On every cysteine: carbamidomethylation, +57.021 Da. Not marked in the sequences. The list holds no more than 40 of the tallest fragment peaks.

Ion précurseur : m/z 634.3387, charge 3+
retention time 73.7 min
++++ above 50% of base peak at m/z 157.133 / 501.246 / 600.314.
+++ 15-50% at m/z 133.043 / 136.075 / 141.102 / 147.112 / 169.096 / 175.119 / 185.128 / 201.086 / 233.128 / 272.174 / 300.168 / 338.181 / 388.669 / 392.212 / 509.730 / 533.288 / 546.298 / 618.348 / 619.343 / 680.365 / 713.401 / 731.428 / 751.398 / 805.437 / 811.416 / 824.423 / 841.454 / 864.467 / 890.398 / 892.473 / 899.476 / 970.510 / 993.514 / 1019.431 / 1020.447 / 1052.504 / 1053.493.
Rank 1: LAAQENLTEAEITAVAEK
How sure: fairly confident
Mods: none
Molecular formula: C81H137N21O31
Theoretical neutral mass: 1899.9789 Da
Precursor mass error: +8.1 ppm
Intensity explained: 20%
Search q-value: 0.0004
Protein: Anthranilate phosphoribosyltransferase (trpD, Q8DVF6)
Organism: Streptococcus mutans
Measured neutral mass: 1899.994 Da
Fragment matches: 157.133 [a2] | 185.128 [b2] | 618.348 [y6] | 147.112 [y1] | 824.423 [b8-NH3] | 731.428 [y7]
Apparently also in the isolation window: ALAETDFVCSSVNIGSTK, 3+, precursor 633.64. Ions: 392.212 [y4] | 619.343 [y6] | 805.437 [y8] | 892.473 [y9] | 1052.504 [y10]

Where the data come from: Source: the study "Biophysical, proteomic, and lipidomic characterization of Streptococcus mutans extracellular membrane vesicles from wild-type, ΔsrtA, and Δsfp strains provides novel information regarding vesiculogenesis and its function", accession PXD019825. The biological source of the sample is Streptococcus mutans serotype C. Conditions of this sample: material: cytoplasmic membrane; medium: Terleckyj defined medium; genotype: srtA deletion. For digestion, trypsin was used. The instrument in this experiment was Q Exactive HF.